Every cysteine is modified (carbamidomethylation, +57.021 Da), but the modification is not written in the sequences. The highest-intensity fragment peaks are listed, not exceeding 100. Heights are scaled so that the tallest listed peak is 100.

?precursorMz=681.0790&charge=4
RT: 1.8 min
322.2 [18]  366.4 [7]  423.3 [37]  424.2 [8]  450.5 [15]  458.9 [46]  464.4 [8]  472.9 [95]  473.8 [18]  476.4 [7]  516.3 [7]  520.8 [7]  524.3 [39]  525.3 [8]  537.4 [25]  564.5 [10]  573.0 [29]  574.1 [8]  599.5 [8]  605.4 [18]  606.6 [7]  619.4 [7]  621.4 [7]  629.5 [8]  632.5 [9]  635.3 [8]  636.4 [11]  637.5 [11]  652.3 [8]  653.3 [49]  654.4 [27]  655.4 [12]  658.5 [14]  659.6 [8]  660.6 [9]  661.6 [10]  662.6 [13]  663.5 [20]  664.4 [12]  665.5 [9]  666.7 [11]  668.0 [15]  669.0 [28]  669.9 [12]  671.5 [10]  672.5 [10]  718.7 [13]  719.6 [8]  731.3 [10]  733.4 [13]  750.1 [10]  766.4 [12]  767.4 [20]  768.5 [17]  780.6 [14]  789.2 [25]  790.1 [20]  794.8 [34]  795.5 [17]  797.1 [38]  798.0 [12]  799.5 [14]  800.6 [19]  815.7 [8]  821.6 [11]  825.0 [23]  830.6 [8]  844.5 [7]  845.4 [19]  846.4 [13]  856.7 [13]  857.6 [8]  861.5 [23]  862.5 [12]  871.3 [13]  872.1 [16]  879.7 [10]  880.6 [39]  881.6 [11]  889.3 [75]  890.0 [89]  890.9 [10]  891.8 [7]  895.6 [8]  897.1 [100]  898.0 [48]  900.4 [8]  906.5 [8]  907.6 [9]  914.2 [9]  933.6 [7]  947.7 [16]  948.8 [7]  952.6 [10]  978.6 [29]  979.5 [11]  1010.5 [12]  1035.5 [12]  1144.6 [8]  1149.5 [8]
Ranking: {"AHYVLM[Oxidation]NVEAPQ[Deamidated]EVIDELETTFR": "70%", "AH[Oxidation]YVLMNVEAPQ[Deamidated]EVIDELETTFR": "10%", "AHYVLM[Oxidation]NVEAPQEVIDELETTFR selected as M+1": "10%"}
Identified fragments for the first candidate:
  322.2 y2
  366.4 b6^2
  423.3 y3
  424.2 y3+i
  472.9 b8^2
  524.3 y4
  525.3 y4+i
  537.4 b9^2
  573.0 b10^2
  621.4 b11^2
  635.3 y5-H2O
  653.3 y5
  654.4 y5+i
  731.3 b6
  766.4 y6
  825.0 y14^2
  845.4 b7
  846.4 b7+i
  856.7 b15^2
  889.3 y15^2
  895.6 y7
  914.2 b16^2
  978.6 b17^2
  1010.5 y8
  1144.6 b10

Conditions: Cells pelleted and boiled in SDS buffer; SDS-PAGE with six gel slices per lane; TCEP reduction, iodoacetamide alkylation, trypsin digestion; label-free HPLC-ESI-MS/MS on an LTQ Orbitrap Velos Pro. Protease for the digest: trypsin. Instrument: LTQ Orbitrap Velos. Fragment m/z values are accurate only to about 0.5.